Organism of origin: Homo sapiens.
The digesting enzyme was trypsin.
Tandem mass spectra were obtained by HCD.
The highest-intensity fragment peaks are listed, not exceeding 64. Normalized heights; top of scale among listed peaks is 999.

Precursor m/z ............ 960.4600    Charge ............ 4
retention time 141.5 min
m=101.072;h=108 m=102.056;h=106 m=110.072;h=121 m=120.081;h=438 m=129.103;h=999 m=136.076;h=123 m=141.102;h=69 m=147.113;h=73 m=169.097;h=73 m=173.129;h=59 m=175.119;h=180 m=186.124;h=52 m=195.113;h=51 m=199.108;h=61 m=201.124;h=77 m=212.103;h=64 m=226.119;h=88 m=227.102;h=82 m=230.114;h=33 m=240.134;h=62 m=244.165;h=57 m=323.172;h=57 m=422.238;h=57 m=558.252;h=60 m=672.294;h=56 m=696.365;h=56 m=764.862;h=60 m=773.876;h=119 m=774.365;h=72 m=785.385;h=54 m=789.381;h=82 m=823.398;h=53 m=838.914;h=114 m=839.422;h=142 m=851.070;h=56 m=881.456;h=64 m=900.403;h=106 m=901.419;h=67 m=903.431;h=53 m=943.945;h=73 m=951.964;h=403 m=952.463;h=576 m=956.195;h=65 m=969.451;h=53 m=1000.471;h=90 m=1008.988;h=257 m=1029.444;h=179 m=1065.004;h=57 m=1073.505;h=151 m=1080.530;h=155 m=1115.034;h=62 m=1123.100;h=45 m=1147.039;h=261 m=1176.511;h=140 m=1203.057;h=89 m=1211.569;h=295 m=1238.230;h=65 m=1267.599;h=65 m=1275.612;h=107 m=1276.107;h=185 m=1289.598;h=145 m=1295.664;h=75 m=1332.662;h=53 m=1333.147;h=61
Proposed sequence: KGGEADNLDEFLKEFENPEVPREDQQQQHQQR 0.99
Modifications: none
Error: +4.3 ppm
Explained intensity: 68%
Bond coverage: 20 of 31
Species: Homo sapiens
Order not fixed by the main ion series: K1-G2, G3-D6, P21-D24, Q28-Q31
Marked peaks: 952.46 [y(7)], 120.08 [imm. F], 951.96 [y(15)(2+)], 1211.57 [y(19)(2+)], 1147.04 [y(18)(2+)], 1008.99 [y(16)(2+)], 1276.11 [y(20)(2+) isotope], 175.12 [y(1)], 1029.44 [b(10)], 1080.53 [y(8)], 1073.51 [y(17)(2+)], 1289.60 [b(12)], 839.42 [y(13)(2+) isotope], 1176.51 [b(11)], 110.07 [imm. H], 773.88 [b(14)(2+)], 838.91 [y(13)(2+)], 101.07 [imm. Q], 1275.61 [y(20)(2+)], 900.40 [b(9)], 102.06 [imm. E], 1000.47 [y(16)-NH3(2+)], 1203.06 [y(19)-NH3(2+)], 226.12 [b(3)-NH3], 227.10 [PE internal], 789.38 [y(12)(2+)], 169.10 [b(2)-NH3], 956.20 [prec-NH3(4+)], 212.10 [NP internal], 199.11 [PE-CO internal], 764.86 [b(14)-H2O(2+)], 558.25 [b(6)], 1065.00 [y(17)-NH3(2+)], 672.29 [b(7)], 696.37 [y(5)], 785.39 [b(8)], 903.43 [y(14)(2+)], 186.12 [b(2)]